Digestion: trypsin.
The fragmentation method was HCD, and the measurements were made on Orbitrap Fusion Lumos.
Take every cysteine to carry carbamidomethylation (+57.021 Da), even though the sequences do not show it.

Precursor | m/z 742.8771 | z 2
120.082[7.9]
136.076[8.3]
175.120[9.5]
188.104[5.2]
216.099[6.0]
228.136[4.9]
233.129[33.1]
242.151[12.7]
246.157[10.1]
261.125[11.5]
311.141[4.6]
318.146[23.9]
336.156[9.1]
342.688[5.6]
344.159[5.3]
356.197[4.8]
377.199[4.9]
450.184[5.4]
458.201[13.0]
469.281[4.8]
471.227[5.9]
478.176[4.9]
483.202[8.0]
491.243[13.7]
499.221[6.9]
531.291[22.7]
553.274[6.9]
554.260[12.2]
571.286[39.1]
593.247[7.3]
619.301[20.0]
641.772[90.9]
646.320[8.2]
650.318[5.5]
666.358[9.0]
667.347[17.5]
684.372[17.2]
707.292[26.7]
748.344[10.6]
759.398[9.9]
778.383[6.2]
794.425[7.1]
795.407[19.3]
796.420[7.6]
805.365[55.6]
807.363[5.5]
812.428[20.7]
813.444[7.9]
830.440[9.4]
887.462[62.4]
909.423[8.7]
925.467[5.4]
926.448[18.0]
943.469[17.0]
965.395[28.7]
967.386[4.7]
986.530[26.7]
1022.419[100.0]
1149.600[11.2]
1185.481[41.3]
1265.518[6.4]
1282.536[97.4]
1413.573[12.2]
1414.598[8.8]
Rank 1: TSFYVGALDPTASR
How sure: 99%
Formula: C66H101N17O22 | Calculated monoisotopic mass: 1483.7307 Da | Mass error: +6.0 ppm | Matched intensity: 23% | Cleavages seen: 8 of 13 | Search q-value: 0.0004 | Measured neutral mass: 1483.740 Da
Labelled peaks:
120.082[7.9] [immonium F]
136.076[8.3] [immonium Y]
175.120[9.5] [y1]
188.104[5.2] [unassigned]
216.099[6.0] [unassigned]
228.136[4.9] [internal-VGA]
233.129[33.1] [unassigned]
242.151[12.7] [internal-GAL]
246.157[10.1] [unassigned]
261.125[11.5] [unassigned]
311.141[4.6] [unassigned]
318.146[23.9] [b3-18]
336.156[9.1] [b3]
342.688[5.6] [unassigned]
344.159[5.3] [unassigned]
356.197[4.8] [unassigned]
377.199[4.9] [unassigned]
450.184[5.4] [unassigned]
458.201[13.0] [unassigned]
469.281[4.8] [unassigned]
471.227[5.9] [a4]
478.176[4.9] [unassigned]
483.202[8.0] [unassigned]
491.243[13.7] [unassigned]
499.221[6.9] [b4]
531.291[22.7] [y5]
553.274[6.9] [unassigned]
554.260[12.2] [unassigned]
571.286[39.1] [unassigned]
593.247[7.3] [unassigned]
619.301[20.0] [unassigned]
641.772[90.9] [unassigned]
646.320[8.2] [y6]
650.318[5.5] [unassigned]
666.358[9.0] [unassigned]
667.347[17.5] [unassigned]
684.372[17.2] [unassigned]
707.292[26.7] [unassigned]
748.344[10.6] [unassigned]
759.398[9.9] [y7]
778.383[6.2] [unassigned]
794.425[7.1] [unassigned]
795.407[19.3] [unassigned]
796.420[7.6] [unassigned]
805.365[55.6] [unassigned]
807.363[5.5] [unassigned]
812.428[20.7] [y8-18]
813.444[7.9] [unassigned]
830.440[9.4] [y8]
887.462[62.4] [y9]
909.423[8.7] [unassigned]
925.467[5.4] [unassigned]
926.448[18.0] [unassigned]
943.469[17.0] [unassigned]
965.395[28.7] [unassigned]
967.386[4.7] [unassigned]
986.530[26.7] [y10]
1022.419[100.0] [unassigned]
1149.600[11.2] [y11]
1185.481[41.3] [unassigned]
1265.518[6.4] [unassigned]
1282.536[97.4] [unassigned]
1413.573[12.2] [unassigned]
1414.598[8.8] [unassigned]